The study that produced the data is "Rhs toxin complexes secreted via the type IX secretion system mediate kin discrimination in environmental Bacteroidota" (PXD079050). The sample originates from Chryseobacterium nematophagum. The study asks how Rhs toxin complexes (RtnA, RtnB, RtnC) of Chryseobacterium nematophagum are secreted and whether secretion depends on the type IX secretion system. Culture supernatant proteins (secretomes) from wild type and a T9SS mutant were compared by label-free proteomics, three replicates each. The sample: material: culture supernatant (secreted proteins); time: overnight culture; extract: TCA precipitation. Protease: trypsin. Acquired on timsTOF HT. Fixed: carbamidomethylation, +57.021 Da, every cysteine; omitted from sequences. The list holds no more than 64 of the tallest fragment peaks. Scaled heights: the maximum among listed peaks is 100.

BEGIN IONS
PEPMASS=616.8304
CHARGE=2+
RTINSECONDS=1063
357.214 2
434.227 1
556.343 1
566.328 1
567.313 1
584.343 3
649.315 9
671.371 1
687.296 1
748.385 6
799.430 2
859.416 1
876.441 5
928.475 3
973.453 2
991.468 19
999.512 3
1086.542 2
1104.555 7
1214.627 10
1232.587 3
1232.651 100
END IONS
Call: KIDQVSQEASK (confidence 99%)
Calculated monoisotopic mass: 1231.6408 Da | Intensity explained: 92% | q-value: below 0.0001 | Observed mass: 1231.646 Da
Fragment assignments: 357.214 b(3) | 434.227 y(4) | 556.343 a(5) | 566.328 b(5)-H2O | 567.313 b(5)-NH3 | 584.343 b(5) | 649.315 y(6) | 671.371 b(6) | 748.385 y(7) | 799.430 b(7) | 859.416 y(8)-NH3 | 876.441 y(8) | 928.475 b(8) | 973.453 y(9)-H2O | 991.468 y(9) | 999.512 b(9) | 1086.542 b(10) | 1104.555 y(10) | 1232.651 precursor